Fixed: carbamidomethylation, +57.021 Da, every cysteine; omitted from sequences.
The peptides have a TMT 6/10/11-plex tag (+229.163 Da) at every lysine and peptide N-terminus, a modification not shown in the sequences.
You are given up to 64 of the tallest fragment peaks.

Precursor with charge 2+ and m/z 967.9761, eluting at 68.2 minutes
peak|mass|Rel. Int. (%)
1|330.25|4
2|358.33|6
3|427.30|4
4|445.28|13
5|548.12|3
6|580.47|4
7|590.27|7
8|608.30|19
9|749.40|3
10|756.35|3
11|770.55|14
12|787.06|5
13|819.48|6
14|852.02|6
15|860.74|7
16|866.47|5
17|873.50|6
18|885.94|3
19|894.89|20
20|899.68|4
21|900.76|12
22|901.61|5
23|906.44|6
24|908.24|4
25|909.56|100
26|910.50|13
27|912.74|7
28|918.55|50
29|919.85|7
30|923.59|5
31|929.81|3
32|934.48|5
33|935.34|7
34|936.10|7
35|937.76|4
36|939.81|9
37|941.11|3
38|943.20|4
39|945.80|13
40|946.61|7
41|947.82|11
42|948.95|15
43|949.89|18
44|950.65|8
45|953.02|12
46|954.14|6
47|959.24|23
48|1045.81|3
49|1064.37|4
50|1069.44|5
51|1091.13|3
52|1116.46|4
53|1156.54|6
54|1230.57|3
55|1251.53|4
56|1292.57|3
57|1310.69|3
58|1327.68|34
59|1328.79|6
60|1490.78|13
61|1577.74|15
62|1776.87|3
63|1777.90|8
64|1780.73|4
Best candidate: QSYPNSYSLNRYDV
Probability correct: 0.99
Mods: only the fixed ones
Share of listed intensity explained: 48%
Cleavages seen: 10 of 13
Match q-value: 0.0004
Source protein: Solute carrier family 35 member E1 (SLC35E1, Q96K37)
Taxon: Homo sapiens
Neutral mass: 1933.938 Da
Labelled peaks: y7 866.47; y9 1116.46; y10 1230.57; y11 1327.68; y12 1490.78; y13 1577.74; b1 358.33; b2 445.28; b3 608.30; b5 819.48; b6 906.44; b7 1069.44; b8 1156.54; b11++ 770.55; b13++ 909.56; y11-NH3 1310.69; b2-H2O 427.30; b3-H2O 590.27; a1 330.25; a3 580.47; parent-H2O++ 959.24; y11 isotope 1328.79

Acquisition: Sample from Homo sapiens. Recorded for this sample: fraction: 17. Digested with trypsin. Instrument: Orbitrap Fusion Lumos (fragmentation by CID). Fragment tolerance: 0.5 m/z.